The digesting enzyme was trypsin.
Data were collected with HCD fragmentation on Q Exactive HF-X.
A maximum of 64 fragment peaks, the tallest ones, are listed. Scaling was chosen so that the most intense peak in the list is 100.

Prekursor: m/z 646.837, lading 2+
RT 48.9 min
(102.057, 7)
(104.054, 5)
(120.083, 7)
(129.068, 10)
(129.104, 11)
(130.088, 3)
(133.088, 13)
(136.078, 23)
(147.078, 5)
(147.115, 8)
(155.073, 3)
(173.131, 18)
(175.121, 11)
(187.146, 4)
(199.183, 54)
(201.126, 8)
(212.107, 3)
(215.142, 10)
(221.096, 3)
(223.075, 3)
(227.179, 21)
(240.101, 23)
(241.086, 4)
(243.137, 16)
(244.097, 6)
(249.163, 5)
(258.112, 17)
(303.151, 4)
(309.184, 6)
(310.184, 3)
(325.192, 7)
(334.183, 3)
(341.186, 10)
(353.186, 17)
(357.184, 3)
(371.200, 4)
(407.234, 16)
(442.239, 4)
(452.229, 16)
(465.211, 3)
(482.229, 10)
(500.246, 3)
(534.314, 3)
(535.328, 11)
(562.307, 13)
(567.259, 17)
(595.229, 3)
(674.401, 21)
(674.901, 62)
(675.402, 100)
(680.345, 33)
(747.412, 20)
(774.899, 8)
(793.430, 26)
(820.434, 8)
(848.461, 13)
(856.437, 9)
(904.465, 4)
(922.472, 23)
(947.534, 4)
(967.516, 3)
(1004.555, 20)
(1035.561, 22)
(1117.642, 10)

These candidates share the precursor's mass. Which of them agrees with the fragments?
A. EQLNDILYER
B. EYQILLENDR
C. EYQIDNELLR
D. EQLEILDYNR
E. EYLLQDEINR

D, sequence EQLEILDYNR. Ion matches (b and y): 5 for A, 1 for B, 1 for C, 9 for D and 1 for E.

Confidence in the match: near certain, 99%
Ion assignments: y1+ +R at 175.121; y3+ +YN at 452.229; y4+ +D at 567.259; y5+ +L at 680.345; y6+ +I at 793.430; y7+ +E at 922.472; y8+ +L at 1035.561; b2+ +EQ at 258.112; b3+ +L at 371.200; b4+ +E at 500.246; y7-H2O+ at 904.465; b2-H2O+ at 240.101; b2-NH3+ at 241.086; b3-H2O+ at 353.186; b4-H2O+ at 482.229; a1+ at 102.057; imm. Y at 136.078
Probably mixed in: ILYGMNELGVTPDKPYK (3+), giving y1+ at 147.115; b2+ at 227.179; y3+ at 407.234; y4+ at 535.328; y6+ at 747.412; y7+ at 848.461; y8+ at 947.534; y9+ at 1004.555; y10+ at 1117.642